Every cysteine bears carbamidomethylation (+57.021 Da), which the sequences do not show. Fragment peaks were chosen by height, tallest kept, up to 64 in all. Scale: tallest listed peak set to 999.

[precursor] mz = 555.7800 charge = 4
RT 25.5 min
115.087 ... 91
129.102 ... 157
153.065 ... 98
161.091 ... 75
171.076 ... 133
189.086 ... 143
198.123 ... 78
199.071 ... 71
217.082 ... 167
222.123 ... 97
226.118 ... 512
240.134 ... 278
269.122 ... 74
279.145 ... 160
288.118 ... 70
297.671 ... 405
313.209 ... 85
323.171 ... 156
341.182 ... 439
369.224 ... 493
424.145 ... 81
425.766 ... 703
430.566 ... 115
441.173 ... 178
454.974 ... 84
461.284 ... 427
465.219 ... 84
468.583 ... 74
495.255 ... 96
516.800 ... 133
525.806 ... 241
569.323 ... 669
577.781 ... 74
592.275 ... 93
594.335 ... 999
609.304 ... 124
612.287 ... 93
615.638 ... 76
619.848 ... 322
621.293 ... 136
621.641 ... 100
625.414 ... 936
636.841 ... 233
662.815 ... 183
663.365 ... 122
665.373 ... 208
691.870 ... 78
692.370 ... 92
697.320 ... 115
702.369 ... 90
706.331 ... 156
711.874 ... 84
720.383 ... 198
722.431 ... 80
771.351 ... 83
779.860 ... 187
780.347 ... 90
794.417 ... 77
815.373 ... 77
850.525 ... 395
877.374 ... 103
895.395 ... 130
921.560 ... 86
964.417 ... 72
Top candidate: (-17.03)-QKTPGNGDGGSTSEAPQPPRKK
Match confidence: 0.99
Also possible: -
Formula: C92H150N30O34
Monoisotopic mass: 2219.0931 Da
Mass error: -1.0 ppm
Matched intensity: 62%
Bond coverage: 13 of 21
Source protein: Mortality factor 4-like protein 2 (MORF4L2, Q15014)
Taxon: Homo sapiens
Precursor neutral mass: 2219.091 Da
Residues whose order the peaks leave open: Q1-K2, P4-G5, G7-D8, P16-Q17, P18-K22
Annotated peaks:
m/z 129.102: y1-H2O+
m/z 161.091: int ST-CO
m/z 171.076: int ST-H2O
m/z 189.086: int ST
m/z 198.123: int PQ-CO
m/z 199.071: int SE-H2O
m/z 217.082: int SE
m/z 222.123: b2-H2O+
m/z 226.118: int PQ
m/z 240.134: b2+
m/z 269.122: int PGN
m/z 288.118: int SEA
m/z 313.209: y5++
m/z 323.171: b3-H2O+
m/z 341.182: b3+
m/z 425.766: y7++
m/z 441.173: int PGNGD
m/z 461.284: y8++
m/z 495.255: b5+
m/z 516.800: y9-H2O++
m/z 525.806: y9++
m/z 569.323: y10++
m/z 592.275: b6-NH3+
m/z 609.304: b6+
m/z 619.848: y11++
m/z 625.414: y5+
m/z 663.365: y12++
m/z 691.870: y13++
m/z 692.370: y13++ isotope
m/z 711.874: y14-NH3++
m/z 720.383: y14++
m/z 850.525: y7+
m/z 877.374: b10-H2O+
m/z 895.395: b10+
m/z 921.560: y8+
m/z 964.417: b11-H2O+

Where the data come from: Sample: Homo sapiens. Peptides were produced with trypsin as the protease. Fragmentation used: HCD.